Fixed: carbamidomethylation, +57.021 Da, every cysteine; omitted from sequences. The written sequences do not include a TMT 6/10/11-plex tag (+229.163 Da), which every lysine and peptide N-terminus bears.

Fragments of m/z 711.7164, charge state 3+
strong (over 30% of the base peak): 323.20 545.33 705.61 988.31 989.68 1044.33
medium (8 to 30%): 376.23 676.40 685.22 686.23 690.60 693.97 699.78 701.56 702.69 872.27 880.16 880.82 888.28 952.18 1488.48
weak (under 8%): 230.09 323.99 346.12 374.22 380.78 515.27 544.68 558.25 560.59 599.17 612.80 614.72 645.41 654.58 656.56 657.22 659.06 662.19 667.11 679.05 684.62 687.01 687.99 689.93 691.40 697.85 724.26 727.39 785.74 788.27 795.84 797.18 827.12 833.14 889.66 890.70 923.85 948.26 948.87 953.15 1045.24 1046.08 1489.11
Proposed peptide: GSPSGAWGDSLEDLRK, probability 0.99
Modifications: only the fixed ones | Formula: C87[13C]8H151N23[15N]2O30 | Calculated monoisotopic mass: 2132.1268 Da | Explained intensity: 47% | Backbone bonds with an ion: 9 of 15 | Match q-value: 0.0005 | Measured neutral mass: 2132.127 Da | Order not shown by the fragments: P3-S4, G5-A6, G8-D9, S10-E12, L14-R15
What each peak is: 323.20: y3^2; 346.12: a2; 374.22: b2; 376.23: y1; 380.78: y4^2; 515.27: y2-NH3; 545.33: y7^2; 558.25: b4; 645.41: y3; 705.61: precursor-H2O^3; 724.26: y10^2; 788.27: y12^2; 872.27: b7; 880.16: y14^2; 923.85: y15^2; 1044.33: b9; 1045.24: b9 iso1; 1488.48: b13

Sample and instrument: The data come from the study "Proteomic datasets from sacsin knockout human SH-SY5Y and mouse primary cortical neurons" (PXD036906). Sample origin: Mus musculus. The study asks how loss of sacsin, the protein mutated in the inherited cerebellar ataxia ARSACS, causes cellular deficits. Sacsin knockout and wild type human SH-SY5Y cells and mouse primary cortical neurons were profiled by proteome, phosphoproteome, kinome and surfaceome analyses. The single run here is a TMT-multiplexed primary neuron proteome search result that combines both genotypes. The proteins were cleaved with trypsin. MS2 fragmentation method: CID. The fragment scans are low resolution (about ±0.5 m/z).